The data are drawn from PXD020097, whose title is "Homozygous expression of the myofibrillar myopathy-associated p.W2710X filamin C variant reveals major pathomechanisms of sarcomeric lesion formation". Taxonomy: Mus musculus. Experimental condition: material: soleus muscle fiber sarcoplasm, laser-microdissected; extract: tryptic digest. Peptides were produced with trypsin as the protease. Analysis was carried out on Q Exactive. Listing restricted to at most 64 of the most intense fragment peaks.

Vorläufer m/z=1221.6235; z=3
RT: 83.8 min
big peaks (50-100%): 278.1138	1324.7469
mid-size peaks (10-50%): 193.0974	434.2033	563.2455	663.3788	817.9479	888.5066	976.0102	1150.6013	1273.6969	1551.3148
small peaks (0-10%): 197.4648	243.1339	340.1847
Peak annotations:
888.5066  y8
1324.7469  y12
976.0102  y18^2
278.1138  b2 +(cam)-YG
434.2033  b4 +VG
563.2455  b5 +E
193.0974  a1
243.1339  LE internal
340.1847  EPL internal
Proposed peptide: (cam)-YGVGEPLESEPVLAVDPYGPPDPPKNPEVTTITK
Estimated confidence: 0.40
Also possible: none found